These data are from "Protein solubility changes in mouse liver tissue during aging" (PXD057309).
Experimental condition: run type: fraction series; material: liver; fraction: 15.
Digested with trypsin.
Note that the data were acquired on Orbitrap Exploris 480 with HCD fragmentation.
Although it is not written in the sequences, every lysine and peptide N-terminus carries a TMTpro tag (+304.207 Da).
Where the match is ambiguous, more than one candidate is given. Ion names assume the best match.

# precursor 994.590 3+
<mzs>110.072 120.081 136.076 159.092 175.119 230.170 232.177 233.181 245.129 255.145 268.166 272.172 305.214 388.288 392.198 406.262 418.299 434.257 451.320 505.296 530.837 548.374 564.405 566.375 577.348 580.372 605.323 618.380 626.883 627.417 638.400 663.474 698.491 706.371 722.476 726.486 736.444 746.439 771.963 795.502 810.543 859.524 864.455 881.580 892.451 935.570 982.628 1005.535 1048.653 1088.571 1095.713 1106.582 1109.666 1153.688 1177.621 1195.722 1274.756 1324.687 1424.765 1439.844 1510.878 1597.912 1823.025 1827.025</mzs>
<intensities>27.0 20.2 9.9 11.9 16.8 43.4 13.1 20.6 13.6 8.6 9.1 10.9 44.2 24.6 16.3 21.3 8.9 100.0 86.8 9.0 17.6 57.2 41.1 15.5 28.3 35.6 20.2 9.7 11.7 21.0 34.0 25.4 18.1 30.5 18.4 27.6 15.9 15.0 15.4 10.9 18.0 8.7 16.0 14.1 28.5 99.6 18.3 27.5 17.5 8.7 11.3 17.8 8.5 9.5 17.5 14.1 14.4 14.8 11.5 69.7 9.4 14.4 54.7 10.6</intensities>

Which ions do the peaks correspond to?
b1 at 434.26, y9 at 935.57, y13 at 1439.84, y17 at 1823.03, tag ion at 305.21, b5++ at 580.37, y6 at 638.40, internal PPKV at 726.49, a1 at 406.26, internal PPK at 627.42, immonium F at 120.08, b4++ at 530.84, y10 at 1048.65, y1 at 175.12, internal PFF at 392.20, b8++ at 736.44, b9++ at 771.96, y15 at 1597.91, y21++ at 1274.76, y11 at 1195.72, y2 at 272.17, y14 at 1510.88, internal PGL at 268.17, y2-NH3 at 255.15

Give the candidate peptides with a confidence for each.
EPPKVPQSAPFFIPTVPGLVPR
Reliability: 0.99
Further peaks fit a co-eluting peptide: EGNTWLTAFVLK (2+, m/z 994.08): y1 at 451.32, y2 at 564.41, b3 at 605.32, y3 at 663.47, b4 at 706.37, y4 at 810.54, y5 at 881.58, b5 at 892.45, y6 at 982.63, b6 at 1005.54, y7 at 1095.71, b7 at 1106.58, b8 at 1177.62, b9 at 1324.69